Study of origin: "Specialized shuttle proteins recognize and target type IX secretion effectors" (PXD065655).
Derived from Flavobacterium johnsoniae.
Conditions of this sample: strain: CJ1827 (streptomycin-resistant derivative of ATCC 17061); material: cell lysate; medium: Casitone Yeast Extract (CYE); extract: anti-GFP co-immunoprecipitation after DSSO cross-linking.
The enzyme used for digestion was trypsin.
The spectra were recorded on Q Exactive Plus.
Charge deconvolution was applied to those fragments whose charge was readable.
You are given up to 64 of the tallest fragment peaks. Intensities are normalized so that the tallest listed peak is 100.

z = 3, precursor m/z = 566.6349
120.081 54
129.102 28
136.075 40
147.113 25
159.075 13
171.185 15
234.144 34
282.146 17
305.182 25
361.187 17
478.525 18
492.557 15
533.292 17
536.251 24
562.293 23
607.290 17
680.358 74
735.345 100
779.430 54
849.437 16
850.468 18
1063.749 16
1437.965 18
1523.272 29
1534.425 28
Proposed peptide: FPQYAQIAVFDIASK [0.99]
Mods: none; Elemental formula: C81H120N18O22; Calculated mass: 1696.8825 Da; Precursor mass error: +0.2 ppm; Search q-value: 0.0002; Protein: Hypothetical lipoprotein (Fjoh_3180, A5FF18); Taxon: Flavobacterium johnsoniae; Stretches of unproven order: F1-Y4, D11-I12
Annotated peaks:
- immonium F, 120.08
- y1-H2O, 129.10
- immonium Y, 136.08
- y1, 147.11
- AS internal, 159.08
- y2, 234.14
- y3, 305.18
- y5, 533.29
- b4, 536.25
- b5, 607.29
- y6, 680.36
- b6, 735.35
- y7, 779.43
- y8, 850.47